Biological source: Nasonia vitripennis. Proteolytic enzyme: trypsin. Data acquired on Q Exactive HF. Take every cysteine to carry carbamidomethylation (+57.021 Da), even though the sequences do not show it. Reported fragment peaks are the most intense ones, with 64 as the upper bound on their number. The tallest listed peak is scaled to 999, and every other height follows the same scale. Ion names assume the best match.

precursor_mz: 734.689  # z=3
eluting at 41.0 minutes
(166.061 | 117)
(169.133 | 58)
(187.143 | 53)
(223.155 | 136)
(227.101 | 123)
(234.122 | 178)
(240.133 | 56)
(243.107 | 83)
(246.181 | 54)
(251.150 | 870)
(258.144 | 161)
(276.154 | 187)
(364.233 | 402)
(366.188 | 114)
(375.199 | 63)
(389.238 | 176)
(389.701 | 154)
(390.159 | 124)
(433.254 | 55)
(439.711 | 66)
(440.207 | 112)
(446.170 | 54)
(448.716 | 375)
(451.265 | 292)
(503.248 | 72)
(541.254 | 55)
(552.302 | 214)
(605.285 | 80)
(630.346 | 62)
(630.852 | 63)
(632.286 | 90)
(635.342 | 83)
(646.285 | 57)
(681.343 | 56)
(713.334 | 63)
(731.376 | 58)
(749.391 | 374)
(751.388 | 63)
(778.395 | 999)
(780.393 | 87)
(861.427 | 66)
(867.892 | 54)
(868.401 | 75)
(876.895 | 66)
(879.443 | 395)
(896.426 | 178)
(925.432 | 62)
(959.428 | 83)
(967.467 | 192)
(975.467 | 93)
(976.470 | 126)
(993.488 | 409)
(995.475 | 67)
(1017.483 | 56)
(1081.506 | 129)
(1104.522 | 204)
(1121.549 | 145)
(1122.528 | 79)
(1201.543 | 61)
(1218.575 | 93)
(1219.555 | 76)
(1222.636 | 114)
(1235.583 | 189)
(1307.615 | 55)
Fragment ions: y2 276.154; y3 389.238; y4 552.302; y5 681.343; y6 778.395; y6²⁺ 389.701; y7 879.443; y8 993.488; y9 1121.549; y10 1235.583; b2 251.150; b3 364.233; b4 451.265; b6 635.342; b7 749.391; b7²⁺ 375.199; b8 896.426; b8²⁺ 448.716; b9 967.467; b10 1081.506; b10²⁺ 541.254; b11²⁺ 605.285; y2-H2O 258.144; y7-H2O 861.427; y8-H2O 975.467; y9-NH3 1104.522; b4-H2O 433.254; b7-H2O 731.376; b8-H2O²⁺ 439.711; b8-NH3²⁺ 440.207; a2 223.155; internal PE 227.101; internal NQ 243.107; internal PSNM(ox) 446.170; internal PEYL 503.248; internal PEYLE 632.286
Peptide candidates:
* LHISPSNM(ox)ANQNTPEYLEK, very strong, 99%
Modifications: oxidation on M8
Chemical formula: C94H148N26O33S
Theoretical neutral mass: 2201.0423 Da
Intensity explained: 77%
Cleavages seen: 15 of 18
Protein match: Histone deacetylase (A0A7M6UDB5)
Protein positions: 343-361
Precursor neutral mass: 2201.045 Da
Stretches of unproven order: L1-H2, P5-S6, E18-K19